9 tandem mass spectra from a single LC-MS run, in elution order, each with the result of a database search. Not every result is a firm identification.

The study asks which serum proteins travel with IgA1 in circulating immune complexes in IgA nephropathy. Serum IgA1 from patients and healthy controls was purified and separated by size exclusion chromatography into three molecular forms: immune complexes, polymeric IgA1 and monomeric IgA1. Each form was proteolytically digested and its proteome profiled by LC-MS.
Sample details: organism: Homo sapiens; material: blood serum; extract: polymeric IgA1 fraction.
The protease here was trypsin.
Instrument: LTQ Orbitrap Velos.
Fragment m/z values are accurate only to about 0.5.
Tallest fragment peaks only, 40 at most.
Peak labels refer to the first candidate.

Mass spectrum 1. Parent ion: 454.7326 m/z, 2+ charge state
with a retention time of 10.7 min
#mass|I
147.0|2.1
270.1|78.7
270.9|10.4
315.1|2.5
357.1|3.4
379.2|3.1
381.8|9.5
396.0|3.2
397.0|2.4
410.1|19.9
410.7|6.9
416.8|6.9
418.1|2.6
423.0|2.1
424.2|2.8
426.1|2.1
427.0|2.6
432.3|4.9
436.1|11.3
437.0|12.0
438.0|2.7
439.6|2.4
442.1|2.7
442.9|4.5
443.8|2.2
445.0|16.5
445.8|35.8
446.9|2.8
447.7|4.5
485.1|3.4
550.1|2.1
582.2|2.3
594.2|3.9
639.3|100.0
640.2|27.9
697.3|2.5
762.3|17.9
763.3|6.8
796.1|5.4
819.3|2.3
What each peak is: none
Proposed peptides: unknown
Measured neutral mass: 907.451 Da

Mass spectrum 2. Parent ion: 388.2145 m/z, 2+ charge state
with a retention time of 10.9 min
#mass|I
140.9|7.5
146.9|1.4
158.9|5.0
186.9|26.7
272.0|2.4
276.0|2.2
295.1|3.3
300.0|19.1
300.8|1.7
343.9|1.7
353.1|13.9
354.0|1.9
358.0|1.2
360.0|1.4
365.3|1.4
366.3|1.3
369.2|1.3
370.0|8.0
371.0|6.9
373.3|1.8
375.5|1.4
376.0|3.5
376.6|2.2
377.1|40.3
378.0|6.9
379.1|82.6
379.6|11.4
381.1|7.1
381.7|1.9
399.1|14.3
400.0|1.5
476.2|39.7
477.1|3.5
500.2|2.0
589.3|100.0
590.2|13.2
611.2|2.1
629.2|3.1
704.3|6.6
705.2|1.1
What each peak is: [(276.0, "y2 +EK"), (377.1, "y3 +T"), (476.2, "y4 +V"), (589.3, "y5 +L"), (295.1, "y5^2"), (704.3, "y6 +D"), (353.1, "y6^2"), (186.9, "b2 +AD"), (300.0, "b3 +L"), (399.1, "b4 +V"), (500.2, "b5 +T"), (629.2, "b6 +E"), (381.1, "b4-H2O"), (611.2, "b6-H2O"), (158.9, "a2"), (272.0, "a3"), (379.1, "precursor-H2O^2"), (378.0, "y3 13C"), (400.0, "b4 13C"), (477.1, "y4 13C"), (590.2, "y5 13C"), (705.2, "y6 13C")]
Proposed peptides:
  ADLVTEK (high)
Measured neutral mass: 774.414 Da
Order taken from the database: none

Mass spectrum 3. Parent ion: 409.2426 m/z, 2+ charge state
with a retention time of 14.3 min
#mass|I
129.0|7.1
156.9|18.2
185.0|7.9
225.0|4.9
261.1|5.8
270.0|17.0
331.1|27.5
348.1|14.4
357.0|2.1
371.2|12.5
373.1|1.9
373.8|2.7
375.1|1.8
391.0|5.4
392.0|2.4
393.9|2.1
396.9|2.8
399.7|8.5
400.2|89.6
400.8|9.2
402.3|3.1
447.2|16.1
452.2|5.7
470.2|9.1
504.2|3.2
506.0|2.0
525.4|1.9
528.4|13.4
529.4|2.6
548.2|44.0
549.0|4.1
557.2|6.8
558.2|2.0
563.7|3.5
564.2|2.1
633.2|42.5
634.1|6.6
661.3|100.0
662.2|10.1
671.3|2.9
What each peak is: [(261.1, "y3 +GGK"), (348.1, "y4 +S"), (447.2, "y5 +V"), (548.2, "y6 +T"), (661.3, "y7 +L"), (156.9, "b2 +GV"), (270.0, "b3 +L"), (371.2, "b4 +T"), (470.2, "b5 +V"), (557.2, "b6 +S"), (671.3, "b8 +GG"), (452.2, "b5-H2O"), (331.1, "y4-NH3 or y7^2"), (400.2, "precursor-H2O^2"), (549.0, "y6 13C"), (558.2, "b6 13C"), (662.2, "y7 13C")]
Proposed peptides:
  GVLTVSGGK (very high)
Measured neutral mass: 816.471 Da
Order taken from the database: G1-V2

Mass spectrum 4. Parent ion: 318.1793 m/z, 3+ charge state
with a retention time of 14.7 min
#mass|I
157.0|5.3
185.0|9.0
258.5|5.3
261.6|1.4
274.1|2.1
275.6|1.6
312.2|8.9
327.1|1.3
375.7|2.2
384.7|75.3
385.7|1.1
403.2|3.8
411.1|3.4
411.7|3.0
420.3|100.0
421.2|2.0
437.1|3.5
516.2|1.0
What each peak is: [(274.1, "y2 +VR"), (403.2, "y3 +E"), (516.2, "y4 +I"), (258.5, "y4^2"), (384.7, "y6^2 +DH"), (420.3, "y7^2 +A"), (185.0, "b2 +LA"), (437.1, "b4 +DH"), (375.7, "y6-H2O^2"), (411.1, "y7-H2O^2"), (312.2, "precursor-H2O^3")]
Proposed peptides:
  LADHIEVR (very high)
Measured neutral mass: 951.516 Da
Order taken from the database: D3-H4, V7-R8

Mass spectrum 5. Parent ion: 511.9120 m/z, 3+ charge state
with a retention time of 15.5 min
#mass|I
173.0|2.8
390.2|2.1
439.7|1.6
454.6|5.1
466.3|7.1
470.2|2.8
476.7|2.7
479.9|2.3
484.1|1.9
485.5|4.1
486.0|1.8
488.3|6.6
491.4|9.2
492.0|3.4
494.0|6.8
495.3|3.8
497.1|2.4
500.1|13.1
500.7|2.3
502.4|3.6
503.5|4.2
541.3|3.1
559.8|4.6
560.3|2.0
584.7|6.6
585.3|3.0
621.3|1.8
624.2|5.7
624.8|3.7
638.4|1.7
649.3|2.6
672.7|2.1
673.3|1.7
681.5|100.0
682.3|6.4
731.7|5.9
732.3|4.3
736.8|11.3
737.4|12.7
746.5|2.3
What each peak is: none
Proposed peptides: unidentified
Measured neutral mass: 1532.714 Da

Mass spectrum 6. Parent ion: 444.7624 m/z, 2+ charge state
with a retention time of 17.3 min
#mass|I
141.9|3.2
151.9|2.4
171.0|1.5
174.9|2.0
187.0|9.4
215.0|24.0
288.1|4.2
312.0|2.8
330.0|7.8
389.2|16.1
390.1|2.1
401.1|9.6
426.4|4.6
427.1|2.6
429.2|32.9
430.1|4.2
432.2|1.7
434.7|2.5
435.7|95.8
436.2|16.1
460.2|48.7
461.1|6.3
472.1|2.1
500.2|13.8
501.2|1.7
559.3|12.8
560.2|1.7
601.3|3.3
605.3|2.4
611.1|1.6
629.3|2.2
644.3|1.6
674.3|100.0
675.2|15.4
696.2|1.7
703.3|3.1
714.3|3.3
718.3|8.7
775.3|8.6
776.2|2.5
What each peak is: [(174.9, "y1 +R"), (288.1, "y2 +L"), (389.2, "y3 +T"), (460.2, "y4 +A"), (559.3, "y5 +V"), (674.3, "y6 +D"), (775.3, "y7 +T"), (215.0, "b2 +LT"), (330.0, "b3 +D"), (429.2, "b4 +V"), (500.2, "b5 +A"), (601.3, "b6 +T"), (714.3, "b7 +L"), (312.0, "b3-H2O"), (187.0, "a2"), (401.1, "a4"), (472.1, "a5"), (435.7, "precursor-H2O^2"), (390.1, "y3 13C"), (430.1, "b4 13C"), (461.1, "y4 13C"), (501.2, "b5 13C"), (560.2, "y5 13C"), (675.2, "y6 13C"), (776.2, "y7 13C")]
Proposed peptides:
  LTDVATLR (very high)
Measured neutral mass: 887.510 Da
Order taken from the database: none

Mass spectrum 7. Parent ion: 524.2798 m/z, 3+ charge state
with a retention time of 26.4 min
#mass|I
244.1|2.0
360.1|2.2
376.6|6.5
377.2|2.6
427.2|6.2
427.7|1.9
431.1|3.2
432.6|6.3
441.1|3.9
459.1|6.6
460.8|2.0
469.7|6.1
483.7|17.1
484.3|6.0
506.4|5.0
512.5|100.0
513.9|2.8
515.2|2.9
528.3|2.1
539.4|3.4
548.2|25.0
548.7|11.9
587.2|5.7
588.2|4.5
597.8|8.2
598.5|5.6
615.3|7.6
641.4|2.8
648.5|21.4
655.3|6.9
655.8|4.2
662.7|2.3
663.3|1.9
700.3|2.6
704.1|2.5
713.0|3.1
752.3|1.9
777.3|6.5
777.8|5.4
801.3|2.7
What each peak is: [(244.1, "y2 +PK"), (528.3, "y5 +GNL"), (615.3, "y6 +S"), (752.3, "y7 +H"), (483.7, "y9^2 +LT"), (548.2, "y10^2 +E"), (597.8, "y11^2 +V"), (648.5, "y12^2 +T"), (377.2, "b3 +QFT"), (587.2, "b5-H2O")]
Proposed peptides:
  QFTVELTHSGNLPK (very high)
Measured neutral mass: 1569.818 Da
Order taken from the database: Q1-F2, L6-T7, G10-L12, P13-K14

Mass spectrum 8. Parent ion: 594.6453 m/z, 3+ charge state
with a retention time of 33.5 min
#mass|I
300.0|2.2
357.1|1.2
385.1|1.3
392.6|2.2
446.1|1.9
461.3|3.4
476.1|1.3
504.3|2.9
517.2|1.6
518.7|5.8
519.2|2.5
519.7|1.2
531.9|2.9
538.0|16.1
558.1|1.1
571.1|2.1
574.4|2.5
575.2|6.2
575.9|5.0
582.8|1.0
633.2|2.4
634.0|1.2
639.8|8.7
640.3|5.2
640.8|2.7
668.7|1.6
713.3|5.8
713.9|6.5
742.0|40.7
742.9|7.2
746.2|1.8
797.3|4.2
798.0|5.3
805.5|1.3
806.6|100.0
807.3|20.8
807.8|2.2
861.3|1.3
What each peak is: [(392.6, "y8^2"), (461.3, "y9^2 +H"), (518.7, "y10^2 +D"), (575.2, "y11^2 +L"), (639.8, "y12^2 +E"), (713.3, "y13^2 +F"), (742.0, "y14^2 +G"), (806.6, "y15^2 +E"), (538.0, "y15^3"), (300.0, "b3 +AVE"), (504.3, "b5 +GF"), (633.2, "b6 +E"), (634.0, "b6 13C")]
Proposed peptides:
  AVEGFELDHPGIAGTLR (very high)
Measured neutral mass: 1780.914 Da
Order taken from the database: A1-V2, P10-R17

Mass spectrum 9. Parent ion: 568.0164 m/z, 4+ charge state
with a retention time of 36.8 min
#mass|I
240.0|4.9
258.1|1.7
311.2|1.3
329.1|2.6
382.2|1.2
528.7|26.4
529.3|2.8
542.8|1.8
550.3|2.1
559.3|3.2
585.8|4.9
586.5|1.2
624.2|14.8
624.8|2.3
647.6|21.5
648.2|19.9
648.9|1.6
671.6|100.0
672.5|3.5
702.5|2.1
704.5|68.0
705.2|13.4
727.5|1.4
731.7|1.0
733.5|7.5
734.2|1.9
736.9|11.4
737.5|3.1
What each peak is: [(550.3, "y10^2"), (624.2, "y16^3"), (647.6, "y17^3 +A"), (704.5, "y19^3 +VA"), (733.5, "y20^3 +S"), (329.1, "b4"), (240.0, "b3-H2O"), (671.6, "y18^3 or b13^2")]
Proposed peptides:
  ASVAADEFLEHATQEAEHADK (high)
Measured neutral mass: 2268.036 Da
Order taken from the database: V3-A4, D6-H11, A12-K21